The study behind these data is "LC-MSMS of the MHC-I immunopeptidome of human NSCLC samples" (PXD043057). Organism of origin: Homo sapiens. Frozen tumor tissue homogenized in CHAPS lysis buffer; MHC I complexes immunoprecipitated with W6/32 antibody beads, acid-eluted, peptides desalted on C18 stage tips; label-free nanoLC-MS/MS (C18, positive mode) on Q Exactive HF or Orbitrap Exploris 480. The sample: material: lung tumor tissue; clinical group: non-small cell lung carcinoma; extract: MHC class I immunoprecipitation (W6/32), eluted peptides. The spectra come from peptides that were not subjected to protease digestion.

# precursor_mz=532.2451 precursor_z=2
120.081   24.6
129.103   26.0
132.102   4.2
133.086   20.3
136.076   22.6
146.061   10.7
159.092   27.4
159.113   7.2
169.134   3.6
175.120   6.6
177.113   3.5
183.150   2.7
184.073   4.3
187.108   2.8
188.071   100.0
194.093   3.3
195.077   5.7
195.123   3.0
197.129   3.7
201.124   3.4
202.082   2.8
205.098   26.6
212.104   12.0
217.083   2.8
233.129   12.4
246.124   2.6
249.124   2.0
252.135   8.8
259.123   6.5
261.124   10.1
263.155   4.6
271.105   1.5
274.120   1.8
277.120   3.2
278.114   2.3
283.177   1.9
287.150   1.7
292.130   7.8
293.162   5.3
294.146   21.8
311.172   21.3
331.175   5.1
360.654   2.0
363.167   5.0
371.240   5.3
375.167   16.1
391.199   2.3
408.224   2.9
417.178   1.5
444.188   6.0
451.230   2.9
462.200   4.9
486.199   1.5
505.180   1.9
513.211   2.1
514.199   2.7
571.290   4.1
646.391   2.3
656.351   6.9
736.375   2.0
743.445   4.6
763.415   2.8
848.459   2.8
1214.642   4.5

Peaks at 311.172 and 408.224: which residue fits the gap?
Gap 97.052: proline (P), residue mass 97.053.

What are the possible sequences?
NPVPYNSSW
ID confidence: 0.99

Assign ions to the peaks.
[(205.10, "y1+"), (292.13, "y2+"), (212.10, "b2+"), (311.17, "b3+"), (408.22, "b4+"), (571.29, "b5+"), (274.12, "y2-H2O+"), (194.09, "b2-H2O+"), (195.08, "b2-NH3+"), (293.16, "b3-H2O+"), (294.15, "b3-NH3+"), (391.20, "b4-NH3+"), (283.18, "a3+"), (375.17, "int PYN"), (462.20, "int PYNS"), (136.08, "imm. Y"), (159.09, "imm. W")]

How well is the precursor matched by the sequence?
The calculated m/z is 532.2458, so the error is -1.3 ppm.

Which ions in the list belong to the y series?
y1 and y2.

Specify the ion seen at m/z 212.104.
The ion at m/z 212.104 is b2+, corresponding to the first 2 residues (NP), charge 1+.